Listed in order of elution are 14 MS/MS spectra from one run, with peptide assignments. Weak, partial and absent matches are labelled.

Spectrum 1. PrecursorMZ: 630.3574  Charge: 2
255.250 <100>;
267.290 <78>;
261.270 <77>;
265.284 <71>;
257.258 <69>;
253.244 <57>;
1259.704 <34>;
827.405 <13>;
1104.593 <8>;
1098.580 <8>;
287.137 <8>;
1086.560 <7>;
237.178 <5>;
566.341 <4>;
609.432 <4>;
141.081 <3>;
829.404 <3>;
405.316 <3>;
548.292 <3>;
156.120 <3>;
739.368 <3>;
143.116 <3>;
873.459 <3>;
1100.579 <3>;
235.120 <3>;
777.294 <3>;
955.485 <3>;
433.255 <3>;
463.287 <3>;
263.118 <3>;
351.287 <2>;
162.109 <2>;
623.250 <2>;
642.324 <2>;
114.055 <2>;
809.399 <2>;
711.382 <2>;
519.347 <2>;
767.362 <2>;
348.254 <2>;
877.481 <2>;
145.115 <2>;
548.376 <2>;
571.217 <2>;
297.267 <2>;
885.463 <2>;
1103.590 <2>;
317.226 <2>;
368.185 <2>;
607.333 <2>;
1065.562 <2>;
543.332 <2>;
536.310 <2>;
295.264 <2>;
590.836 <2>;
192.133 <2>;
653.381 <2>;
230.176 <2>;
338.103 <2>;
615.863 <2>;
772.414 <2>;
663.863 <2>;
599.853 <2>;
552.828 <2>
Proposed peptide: (+304.21)-ASGSSDK(+304.21) (confidence 0.90)
Modifications: a TMTpro tag on the N-terminus and a TMTpro tag on K7
Precursor mass error: -0.9 ppm
Peak labels: 566.341 y2 | 653.381 y3 | 463.287 b2 | 607.333 b4 | 809.399 b6 | 348.254 a1

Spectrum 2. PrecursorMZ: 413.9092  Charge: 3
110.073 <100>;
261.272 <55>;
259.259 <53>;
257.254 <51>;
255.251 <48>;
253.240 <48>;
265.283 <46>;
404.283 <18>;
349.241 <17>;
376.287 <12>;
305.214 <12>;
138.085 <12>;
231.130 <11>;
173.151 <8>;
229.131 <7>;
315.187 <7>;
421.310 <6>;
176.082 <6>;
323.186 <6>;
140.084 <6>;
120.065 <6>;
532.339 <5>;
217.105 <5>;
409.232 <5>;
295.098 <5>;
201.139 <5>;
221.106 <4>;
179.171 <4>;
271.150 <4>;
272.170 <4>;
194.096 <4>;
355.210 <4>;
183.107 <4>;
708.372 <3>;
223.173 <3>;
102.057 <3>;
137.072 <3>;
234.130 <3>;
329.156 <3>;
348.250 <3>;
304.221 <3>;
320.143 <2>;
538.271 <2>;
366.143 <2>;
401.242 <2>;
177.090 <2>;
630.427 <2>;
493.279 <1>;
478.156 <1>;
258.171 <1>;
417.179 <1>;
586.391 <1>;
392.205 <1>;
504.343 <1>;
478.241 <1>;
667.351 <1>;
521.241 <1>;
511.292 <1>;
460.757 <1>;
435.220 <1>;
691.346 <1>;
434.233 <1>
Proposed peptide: (+304.21)-VQVAEHPR (confidence 0.95)
Modifications: a TMTpro tag on the N-terminus
Precursor mass error: +0.1 ppm
Peak labels: 272.170 y2 | 409.232 y3 | 538.271 y4 | 708.372 y6 | 404.283 b1 | 532.339 b2 | 392.205 y3-NH3 | 521.241 y4-NH3 | 691.346 y6-NH3 | 376.287 a1 | 504.343 a2 | 110.073 imm H | 305.214 cleaved tag

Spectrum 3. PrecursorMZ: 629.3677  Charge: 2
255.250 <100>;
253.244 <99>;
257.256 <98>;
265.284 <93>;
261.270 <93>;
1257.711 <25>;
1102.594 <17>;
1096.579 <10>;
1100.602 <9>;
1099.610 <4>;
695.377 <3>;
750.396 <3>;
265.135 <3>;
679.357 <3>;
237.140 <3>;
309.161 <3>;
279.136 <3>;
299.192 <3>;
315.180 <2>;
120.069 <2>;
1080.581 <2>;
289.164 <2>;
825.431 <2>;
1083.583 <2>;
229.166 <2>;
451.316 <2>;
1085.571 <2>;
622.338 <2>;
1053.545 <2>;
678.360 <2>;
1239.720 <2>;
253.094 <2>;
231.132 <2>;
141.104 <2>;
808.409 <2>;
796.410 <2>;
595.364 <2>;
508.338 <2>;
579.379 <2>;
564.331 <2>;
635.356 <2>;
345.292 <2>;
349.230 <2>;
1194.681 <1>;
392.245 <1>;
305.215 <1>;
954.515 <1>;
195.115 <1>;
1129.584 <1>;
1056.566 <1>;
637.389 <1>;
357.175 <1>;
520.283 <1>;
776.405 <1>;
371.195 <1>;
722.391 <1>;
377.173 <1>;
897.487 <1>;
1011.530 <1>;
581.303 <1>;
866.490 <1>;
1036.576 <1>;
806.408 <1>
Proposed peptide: (+304.21)-SEASAGK(+304.21) (confidence 0.85); alternatively (+304.21)-SPSSSGK(+304.21) (confidence 0.05)
Modifications: a TMTpro tag on the N-terminus and a TMTpro tag on K7
Precursor mass error: -1.0 ppm
Peak labels, taking the likeliest candidate: 451.316 y1 | 508.338 y2 | 579.379 y3 | 866.490 y6 | 392.245 b1 | 679.357 b4 | 750.396 b5 | 564.331 a3 | 305.215 cleaved tag

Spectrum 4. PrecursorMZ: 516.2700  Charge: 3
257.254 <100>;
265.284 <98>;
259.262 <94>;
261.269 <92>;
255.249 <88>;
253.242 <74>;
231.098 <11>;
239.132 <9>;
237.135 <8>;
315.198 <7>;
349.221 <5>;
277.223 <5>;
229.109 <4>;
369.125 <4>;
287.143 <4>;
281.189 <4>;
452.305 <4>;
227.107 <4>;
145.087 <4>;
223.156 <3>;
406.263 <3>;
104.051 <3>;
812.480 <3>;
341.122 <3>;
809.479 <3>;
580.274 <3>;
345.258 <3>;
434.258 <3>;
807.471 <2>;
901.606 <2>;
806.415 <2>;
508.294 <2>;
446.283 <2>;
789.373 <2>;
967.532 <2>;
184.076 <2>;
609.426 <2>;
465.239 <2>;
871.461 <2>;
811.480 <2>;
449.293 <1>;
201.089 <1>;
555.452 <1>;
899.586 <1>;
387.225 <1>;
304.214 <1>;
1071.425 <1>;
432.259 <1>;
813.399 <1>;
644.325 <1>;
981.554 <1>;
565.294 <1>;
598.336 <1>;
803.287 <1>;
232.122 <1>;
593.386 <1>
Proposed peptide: (+304.21)-C(+57.02)DMNDK(+304.21)R (confidence 0.80)
Peak labels: 304.214 y2(2+) | 967.532 y5 | 465.239 b1 | 580.274 b2 | 104.051 imm M

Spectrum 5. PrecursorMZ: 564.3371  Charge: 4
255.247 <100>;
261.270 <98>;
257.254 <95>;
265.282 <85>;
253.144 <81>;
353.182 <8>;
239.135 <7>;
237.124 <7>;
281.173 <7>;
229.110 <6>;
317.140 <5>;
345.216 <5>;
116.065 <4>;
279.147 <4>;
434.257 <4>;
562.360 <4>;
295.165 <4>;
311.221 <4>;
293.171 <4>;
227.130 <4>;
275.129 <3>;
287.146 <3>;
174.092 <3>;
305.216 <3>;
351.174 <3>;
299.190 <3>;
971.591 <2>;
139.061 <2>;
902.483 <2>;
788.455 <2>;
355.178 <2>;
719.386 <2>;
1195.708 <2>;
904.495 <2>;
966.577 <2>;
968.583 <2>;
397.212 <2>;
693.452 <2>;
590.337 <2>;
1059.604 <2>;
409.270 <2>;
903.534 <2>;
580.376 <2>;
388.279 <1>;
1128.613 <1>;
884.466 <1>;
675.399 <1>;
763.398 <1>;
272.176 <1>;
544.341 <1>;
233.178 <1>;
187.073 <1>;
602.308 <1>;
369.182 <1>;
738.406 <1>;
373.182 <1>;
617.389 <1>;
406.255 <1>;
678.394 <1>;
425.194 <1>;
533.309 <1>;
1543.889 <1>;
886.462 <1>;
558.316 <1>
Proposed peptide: (+304.21)-ETVEK(+304.21)PEEK(+304.21)PR (confidence 0.90)
Modifications: a TMTpro tag on the N-terminus, a TMTpro tag on K5 and a TMTpro tag on K9
Precursor mass error: +1.9 ppm
Peak labels: 272.176 y2 | 1059.604 y6 | 434.257 b1 | 1195.708 b5 | 406.255 a1 | 305.216 cleaved tag

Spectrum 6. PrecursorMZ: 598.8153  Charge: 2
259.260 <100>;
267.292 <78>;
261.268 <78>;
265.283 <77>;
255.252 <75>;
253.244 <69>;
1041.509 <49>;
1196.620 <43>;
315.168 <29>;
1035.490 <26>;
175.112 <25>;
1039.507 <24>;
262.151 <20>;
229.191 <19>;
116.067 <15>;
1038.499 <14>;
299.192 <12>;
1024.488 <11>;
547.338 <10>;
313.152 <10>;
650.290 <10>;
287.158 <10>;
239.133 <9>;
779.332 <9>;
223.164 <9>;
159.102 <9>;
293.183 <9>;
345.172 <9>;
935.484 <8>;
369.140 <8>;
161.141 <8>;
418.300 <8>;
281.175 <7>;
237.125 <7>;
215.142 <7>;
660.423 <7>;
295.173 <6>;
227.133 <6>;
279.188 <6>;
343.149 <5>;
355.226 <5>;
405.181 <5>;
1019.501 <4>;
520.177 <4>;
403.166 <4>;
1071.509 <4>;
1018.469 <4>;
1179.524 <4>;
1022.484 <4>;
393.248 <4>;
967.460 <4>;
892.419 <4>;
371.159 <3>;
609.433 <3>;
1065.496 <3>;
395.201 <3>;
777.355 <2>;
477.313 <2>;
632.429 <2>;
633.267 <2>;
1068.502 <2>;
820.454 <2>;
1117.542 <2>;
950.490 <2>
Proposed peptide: (+304.21)-LELC(+57.02)DSR (confidence 0.90)
Modifications: a TMTpro tag on the N-terminus and carbamidomethylation on C4
Precursor mass error: -2.6 ppm
Peak labels: 262.151 y2 | 650.290 y5 | 779.332 y6 | 418.300 b1 | 547.338 b2 | 660.423 b3 | 820.454 b4 | 935.484 b5 | 520.177 y4-NH3 | 633.267 y5-NH3 | 632.429 a3 | 1196.620 precursor

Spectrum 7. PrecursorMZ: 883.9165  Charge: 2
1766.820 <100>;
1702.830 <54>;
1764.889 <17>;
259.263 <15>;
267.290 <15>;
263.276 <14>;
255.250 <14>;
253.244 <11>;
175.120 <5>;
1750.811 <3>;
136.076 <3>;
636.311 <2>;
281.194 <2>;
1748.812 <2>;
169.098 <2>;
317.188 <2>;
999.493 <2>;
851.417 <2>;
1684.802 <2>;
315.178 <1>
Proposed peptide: (+304.21)-SEDYSLPAYM(+15.99)DR (confidence 0.90)
Modifications: a TMTpro tag on the N-terminus and oxidation on M10
Precursor mass error: +1.7 ppm
Peak labels: 175.120 y1 | 636.311 b3 | 999.493 b6 | 1766.820 precursor | 136.076 imm Y

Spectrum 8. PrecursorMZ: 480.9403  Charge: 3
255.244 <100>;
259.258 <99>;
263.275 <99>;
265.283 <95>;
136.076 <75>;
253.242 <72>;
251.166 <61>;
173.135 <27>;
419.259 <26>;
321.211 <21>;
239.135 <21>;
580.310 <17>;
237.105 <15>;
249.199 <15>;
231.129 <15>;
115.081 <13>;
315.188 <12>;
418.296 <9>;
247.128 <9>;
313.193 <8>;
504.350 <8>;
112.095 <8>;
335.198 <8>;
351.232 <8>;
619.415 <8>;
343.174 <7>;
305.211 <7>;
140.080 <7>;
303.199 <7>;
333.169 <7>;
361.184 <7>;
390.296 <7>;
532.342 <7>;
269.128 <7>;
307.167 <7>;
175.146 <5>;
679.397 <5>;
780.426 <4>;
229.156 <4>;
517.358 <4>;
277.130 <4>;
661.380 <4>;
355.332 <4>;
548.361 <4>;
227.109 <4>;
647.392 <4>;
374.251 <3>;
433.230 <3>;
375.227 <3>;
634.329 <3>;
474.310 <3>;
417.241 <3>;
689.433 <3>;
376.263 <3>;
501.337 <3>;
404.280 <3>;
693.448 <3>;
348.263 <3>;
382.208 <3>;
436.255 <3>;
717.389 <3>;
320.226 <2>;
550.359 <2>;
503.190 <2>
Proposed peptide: (+304.21)-NLETVYLER (confidence 0.90)
Modifications: a TMTpro tag on the N-terminus
Precursor mass error: +3.2 ppm
Peak labels: 417.241 y3 | 580.310 y4 | 780.426 y6 | 419.259 b1 | 532.342 b2 | 661.380 b3 | 382.208 y6-NH3(2+) | 504.350 a2 | 136.076 imm Y

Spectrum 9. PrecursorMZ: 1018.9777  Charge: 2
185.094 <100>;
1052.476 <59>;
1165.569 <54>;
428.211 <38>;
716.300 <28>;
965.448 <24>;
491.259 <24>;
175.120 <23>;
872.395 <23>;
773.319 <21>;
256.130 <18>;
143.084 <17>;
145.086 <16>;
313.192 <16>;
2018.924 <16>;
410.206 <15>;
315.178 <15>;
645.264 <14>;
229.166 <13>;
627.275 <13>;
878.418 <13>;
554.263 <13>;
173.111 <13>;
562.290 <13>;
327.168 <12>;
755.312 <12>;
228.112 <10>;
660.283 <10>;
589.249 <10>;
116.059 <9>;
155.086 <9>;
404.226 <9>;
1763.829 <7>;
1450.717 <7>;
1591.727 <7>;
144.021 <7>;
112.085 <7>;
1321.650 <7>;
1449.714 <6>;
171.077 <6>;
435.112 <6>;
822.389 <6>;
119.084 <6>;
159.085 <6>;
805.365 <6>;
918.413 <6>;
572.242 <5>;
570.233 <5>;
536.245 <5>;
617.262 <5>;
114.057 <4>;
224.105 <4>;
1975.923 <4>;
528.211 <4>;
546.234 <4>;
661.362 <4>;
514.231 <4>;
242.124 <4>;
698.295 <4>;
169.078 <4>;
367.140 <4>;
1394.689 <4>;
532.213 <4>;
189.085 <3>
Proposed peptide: (+42.01)-AAAATC(+57.02)GAGVLSSGC(+57.02)VASTAGR (confidence 0.99)
Modifications: acetylation on the N-terminus, carbamidomethylation on C6 and carbamidomethylation on C15
Precursor mass error: -0.3 ppm
Peak labels: 175.120 y1 | 404.226 y4 | 491.259 y5 | 562.290 y6 | 661.362 y7 | 878.418 y9 | 965.448 y10 | 1052.476 y11 | 1165.569 y12 | 1321.650 y14 | 1449.714 y16 | 805.365 y17(2+) | 114.057 b1 | 185.094 b2 | 256.130 b3 | 327.168 b4 | 428.211 b5 | 645.264 b7 | 716.300 b8 | 773.319 b9 | 872.395 b10 | 1591.727 y17-H2O | 1763.829 y19-H2O | 918.413 y20-NH3(2+) | 410.206 b5-H2O | 570.233 b6-H2O | 698.295 b8-H2O | 755.312 b9-H2O | 1450.717 y16 13C

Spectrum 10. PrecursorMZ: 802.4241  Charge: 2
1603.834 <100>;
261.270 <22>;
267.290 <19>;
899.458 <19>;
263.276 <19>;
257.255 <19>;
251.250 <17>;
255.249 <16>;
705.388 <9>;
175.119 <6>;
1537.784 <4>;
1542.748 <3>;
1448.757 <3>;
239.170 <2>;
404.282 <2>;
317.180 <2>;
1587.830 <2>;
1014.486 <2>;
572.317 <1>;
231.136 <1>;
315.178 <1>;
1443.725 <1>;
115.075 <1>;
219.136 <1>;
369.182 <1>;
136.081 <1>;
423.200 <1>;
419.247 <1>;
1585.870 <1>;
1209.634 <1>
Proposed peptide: (+304.21)-VWDPNSPLTDR (confidence 0.90)
Modifications: a TMTpro tag on the N-terminus
Precursor mass error: +0.6 ppm
Peak labels: 175.119 y1 | 899.458 y8 | 1014.486 y9 | 404.282 b1 | 705.388 b3 | 1603.834 precursor

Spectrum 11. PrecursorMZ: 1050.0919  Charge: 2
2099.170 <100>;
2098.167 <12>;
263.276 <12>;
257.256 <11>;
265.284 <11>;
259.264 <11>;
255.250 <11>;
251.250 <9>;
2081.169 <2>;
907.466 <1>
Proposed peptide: (+304.21)-LESEGSPETLTSLK(+304.21) (confidence 0.60)
Peak labels: 907.466 b6 | 2099.170 precursor

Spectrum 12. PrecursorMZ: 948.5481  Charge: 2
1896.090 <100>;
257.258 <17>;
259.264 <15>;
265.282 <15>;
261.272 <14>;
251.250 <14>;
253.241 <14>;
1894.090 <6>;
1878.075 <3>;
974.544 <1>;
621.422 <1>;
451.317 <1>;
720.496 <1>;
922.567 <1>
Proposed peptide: (+304.21)-LDELQASDVAVK(+304.21) (confidence 0.90)
Modifications: a TMTpro tag on the N-terminus and a TMTpro tag on K12
Precursor mass error: -2.3 ppm
Peak labels: 451.317 y1 | 621.422 y3 | 720.496 y4 | 974.544 b6 | 1896.090 precursor

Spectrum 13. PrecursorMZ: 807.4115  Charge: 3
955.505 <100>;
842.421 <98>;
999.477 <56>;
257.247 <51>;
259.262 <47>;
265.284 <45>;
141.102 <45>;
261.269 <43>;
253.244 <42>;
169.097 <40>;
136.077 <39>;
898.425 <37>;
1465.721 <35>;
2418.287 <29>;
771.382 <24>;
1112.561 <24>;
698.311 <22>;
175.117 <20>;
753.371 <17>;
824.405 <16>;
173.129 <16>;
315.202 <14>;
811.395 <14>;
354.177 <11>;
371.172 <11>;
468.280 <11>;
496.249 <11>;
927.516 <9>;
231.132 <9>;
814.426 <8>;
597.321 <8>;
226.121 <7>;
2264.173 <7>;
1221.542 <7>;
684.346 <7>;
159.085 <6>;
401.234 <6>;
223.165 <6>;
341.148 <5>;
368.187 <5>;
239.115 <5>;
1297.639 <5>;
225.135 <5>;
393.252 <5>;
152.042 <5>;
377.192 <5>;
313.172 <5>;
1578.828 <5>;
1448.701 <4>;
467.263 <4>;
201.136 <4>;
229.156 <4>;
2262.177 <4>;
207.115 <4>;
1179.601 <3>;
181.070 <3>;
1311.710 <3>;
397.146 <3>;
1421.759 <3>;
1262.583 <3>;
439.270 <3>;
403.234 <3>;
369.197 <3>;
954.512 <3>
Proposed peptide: (+304.21)-YESSALPAGQLTSLSDYASR (confidence 0.99)
Modifications: a TMTpro tag on the N-terminus
Precursor mass error: -2.7 ppm
Peak labels: 175.117 y1 | 496.249 y4 | 698.311 y6 | 811.395 y7 | 898.425 y8 | 999.477 y9 | 1112.561 y10 | 1297.639 y12 | 1465.721 y14 | 1578.828 y15 | 468.280 b1 | 597.321 b2 | 684.346 b3 | 771.382 b4 | 842.421 b5 | 955.505 b6 | 1421.759 b11 | 341.148 y6-NH3(2+) | 1448.701 y14-NH3 | 753.371 b4-H2O | 824.405 b5-H2O | 814.426 a5 | 927.516 a6 | 141.102 int PA-CO | 169.097 int PA | 354.177 int PAGQ | 467.263 int PAGQL | 136.077 imm Y

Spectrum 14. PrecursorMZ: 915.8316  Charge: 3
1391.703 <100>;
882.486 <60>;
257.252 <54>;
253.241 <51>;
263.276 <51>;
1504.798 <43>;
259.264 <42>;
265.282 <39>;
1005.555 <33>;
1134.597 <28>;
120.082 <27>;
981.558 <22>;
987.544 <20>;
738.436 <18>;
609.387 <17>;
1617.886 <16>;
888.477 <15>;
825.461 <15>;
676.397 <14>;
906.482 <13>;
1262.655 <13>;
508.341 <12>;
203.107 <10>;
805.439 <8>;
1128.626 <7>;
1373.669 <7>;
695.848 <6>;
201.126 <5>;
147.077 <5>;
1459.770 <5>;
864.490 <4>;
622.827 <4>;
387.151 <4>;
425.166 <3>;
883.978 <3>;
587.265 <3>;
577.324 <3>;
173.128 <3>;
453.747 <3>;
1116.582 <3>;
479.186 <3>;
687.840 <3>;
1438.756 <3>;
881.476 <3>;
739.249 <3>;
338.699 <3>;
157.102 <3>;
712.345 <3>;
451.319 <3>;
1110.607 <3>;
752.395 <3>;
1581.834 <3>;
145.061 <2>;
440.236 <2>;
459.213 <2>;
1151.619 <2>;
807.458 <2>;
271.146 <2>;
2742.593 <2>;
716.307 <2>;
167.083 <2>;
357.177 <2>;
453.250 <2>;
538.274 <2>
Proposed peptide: (+304.21)-NSAVETVEQELLFVGSETGK(+304.21) (confidence 0.99)
Modifications: a TMTpro tag on the N-terminus and a TMTpro tag on K20
Precursor mass error: +0.0 ppm
Peak labels: 451.319 y1 | 508.341 y2 | 609.387 y3 | 738.436 y4 | 825.461 y5 | 882.486 y6 | 981.558 y7 | 1128.626 y8 | 577.324 b3 | 676.397 b4 | 805.439 b5 | 906.482 b6 | 1005.555 b7 | 1134.597 b8 | 1262.655 b9 | 1391.703 b10 | 1504.798 b11 | 1617.886 b12 | 807.458 y5-H2O | 864.490 y6-H2O | 1110.607 y8-H2O | 888.477 b6-H2O | 987.544 b7-H2O | 1116.582 b8-H2O | 1373.669 b10-H2O | 145.061 int GS | 357.177 int VEQ | 387.151 int EQE | 120.082 imm F

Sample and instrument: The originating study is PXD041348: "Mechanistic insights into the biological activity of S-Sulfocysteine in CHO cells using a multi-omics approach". The material is from Cricetulus griseus. Conditions of this sample: run type: fraction series; strain: CHO-K1 GS; material: cells; extract: tryptic peptides, high pH reversed-phase fraction; fraction: fraction 2. The digest was prepared with trypsin. For these measurements the instrument was timsTOF Pro.